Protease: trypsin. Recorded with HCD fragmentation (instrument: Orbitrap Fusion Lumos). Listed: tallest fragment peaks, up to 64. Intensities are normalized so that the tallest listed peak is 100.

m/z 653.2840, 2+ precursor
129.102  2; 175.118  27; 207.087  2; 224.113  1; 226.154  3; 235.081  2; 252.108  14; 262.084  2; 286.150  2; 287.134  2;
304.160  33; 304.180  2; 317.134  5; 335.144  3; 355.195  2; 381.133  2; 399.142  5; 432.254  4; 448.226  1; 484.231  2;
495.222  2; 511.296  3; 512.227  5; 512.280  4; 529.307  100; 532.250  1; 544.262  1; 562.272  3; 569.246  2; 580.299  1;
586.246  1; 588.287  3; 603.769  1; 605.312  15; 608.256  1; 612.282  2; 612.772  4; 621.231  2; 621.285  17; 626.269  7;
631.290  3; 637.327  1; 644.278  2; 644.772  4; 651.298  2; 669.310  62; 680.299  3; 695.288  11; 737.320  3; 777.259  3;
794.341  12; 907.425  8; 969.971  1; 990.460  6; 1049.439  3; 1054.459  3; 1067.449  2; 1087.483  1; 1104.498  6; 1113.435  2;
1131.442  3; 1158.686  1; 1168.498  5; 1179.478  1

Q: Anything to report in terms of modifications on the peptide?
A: Yes. Modification(s): oxidation on M3 and trioxidation on C7.

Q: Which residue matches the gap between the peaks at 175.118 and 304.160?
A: That is a gap of 129.042, so it matches glutamate (E) (residue mass 129.043).

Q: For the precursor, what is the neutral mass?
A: Taking the proton mass 1.00728 off the m/z and then multiplying by 2 gives 1304.553 Da.

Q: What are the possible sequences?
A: HNM[+15.9949]LGGC[+47.9847]PKER
Est. probability: 0.90

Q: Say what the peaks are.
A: [(175.118, "y1"), (224.113, "a2"), (226.154, "internal PK"), (235.081, "b2-17"), (252.108, "b2"), (262.084, "internal NM[+15.9949]"), (286.150, "y2-18"), (287.134, "y2-17"), (304.160, "y2"), (335.144, "b3-64"), (355.195, "internal PKE"), (381.133, "b3-18"), (399.142, "b3"), (432.254, "y3"), (448.226, "b4-64"), (484.231, "a4"), (511.296, "y4-18"), (512.227, "b4"), (512.280, "y4-17"), (529.307, "y4"), (562.272, "b6-64"), (569.246, "b5"), (608.256, "b6-18"), (621.285, "precursor-64^2"), (626.269, "b6"), (644.278, "precursor-18^2"), (644.772, "precursor-17^2"), (680.299, "y5"), (737.320, "y6"), (777.259, "b7"), (794.341, "y7"), (907.425, "y8"), (990.460, "y9-64"), (1054.459, "y9"), (1067.449, "b10-64"), (1104.498, "y10-64"), (1113.435, "b10-18"), (1131.442, "b10"), (1168.498, "y10")]

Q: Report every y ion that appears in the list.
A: y1, y2, y3, y4, y5, y6, y7, y8, y9 and y10.

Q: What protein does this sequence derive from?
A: Glutathione S-transferase class-mu 26 kDa isozyme (P08515, Schistosoma japonicum), residues 79 to 89.

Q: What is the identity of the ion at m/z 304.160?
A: The peak at m/z 304.160 is assigned to y2, which represents the last 2 residues (ER), charge 1+.

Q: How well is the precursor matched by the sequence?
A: Error -5.1 ppm vs. calculated m/z 653.2874.